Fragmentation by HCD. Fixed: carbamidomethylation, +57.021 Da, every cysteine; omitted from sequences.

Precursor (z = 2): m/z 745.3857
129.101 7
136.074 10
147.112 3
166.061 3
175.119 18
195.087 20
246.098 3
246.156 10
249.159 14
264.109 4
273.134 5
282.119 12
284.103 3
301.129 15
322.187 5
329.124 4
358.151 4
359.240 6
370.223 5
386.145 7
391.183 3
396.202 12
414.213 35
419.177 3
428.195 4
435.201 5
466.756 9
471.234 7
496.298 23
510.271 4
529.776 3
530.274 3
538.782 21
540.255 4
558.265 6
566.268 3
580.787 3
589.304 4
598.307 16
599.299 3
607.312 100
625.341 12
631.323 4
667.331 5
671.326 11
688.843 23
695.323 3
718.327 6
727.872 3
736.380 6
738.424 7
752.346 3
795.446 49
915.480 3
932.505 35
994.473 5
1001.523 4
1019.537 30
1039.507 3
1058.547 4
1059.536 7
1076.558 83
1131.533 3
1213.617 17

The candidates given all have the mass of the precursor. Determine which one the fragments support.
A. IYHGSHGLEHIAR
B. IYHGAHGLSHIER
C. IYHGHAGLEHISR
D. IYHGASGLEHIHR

Answer: A, IYHGSHGLEHIAR. Ion matches (b and y): 24 for A, 10 for B, 11 for C and 10 for D.

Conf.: secure
Ions assigned:
  136.07 imm(Y)
  175.12 y1+
  195.09 internal HG
  246.16 y2+
  249.16 a2+
  264.11 internal HGS-H2O
  273.13 internal YH-CO
  282.12 internal HGS
  301.13 internal YH
  322.19 internal HIA
  358.15 internal YHG
  359.24 y3+
  396.20 b3-H2O+
  414.21 b3+
  419.18 internal HGSH
  466.76 y8++
  471.23 b4+
  496.30 y4+
  510.27 y9++
  529.78 y10-H2O++
  530.27 y10-NH3++
  538.78 y10++
  540.26 b5-H2O+
  558.27 b5+
  566.27 b10++
  598.31 y11-H2O++
  607.31 y11++
  625.34 y5+
  667.33 a6+
  688.84 y12++
  695.32 b6+
  736.38 precursor-H2O++
  738.42 y6+
  752.35 b7+
  795.45 y7+
  915.48 y8-NH3+
  932.51 y8+
  994.47 b9+
  1001.52 y9-H2O+
  1019.54 y9+
  1058.55 y10-H2O+
  1059.54 y10-NH3+
  1076.56 y10+
  1131.53 b10+
  1213.62 y11+